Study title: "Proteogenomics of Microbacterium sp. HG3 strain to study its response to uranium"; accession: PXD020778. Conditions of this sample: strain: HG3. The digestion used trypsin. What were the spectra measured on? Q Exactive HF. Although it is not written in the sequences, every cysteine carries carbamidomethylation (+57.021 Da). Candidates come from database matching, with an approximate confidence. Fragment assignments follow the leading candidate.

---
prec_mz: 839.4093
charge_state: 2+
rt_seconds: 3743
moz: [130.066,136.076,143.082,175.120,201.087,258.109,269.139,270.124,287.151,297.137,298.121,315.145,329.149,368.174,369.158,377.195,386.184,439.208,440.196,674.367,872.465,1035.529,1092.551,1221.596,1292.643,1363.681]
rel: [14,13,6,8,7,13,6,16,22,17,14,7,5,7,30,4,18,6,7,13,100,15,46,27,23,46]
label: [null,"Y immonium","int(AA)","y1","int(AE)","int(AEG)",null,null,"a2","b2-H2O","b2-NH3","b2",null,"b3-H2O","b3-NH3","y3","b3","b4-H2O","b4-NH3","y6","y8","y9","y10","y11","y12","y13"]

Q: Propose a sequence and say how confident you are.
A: QWAAEGYPTPTVAMR (confidence 99%)

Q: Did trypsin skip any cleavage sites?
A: Zero.

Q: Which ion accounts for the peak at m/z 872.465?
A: m/z 872.465, ion y8, the last 8 residues (PTPTVAMR), charge 1+.

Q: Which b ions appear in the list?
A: b2 and b3.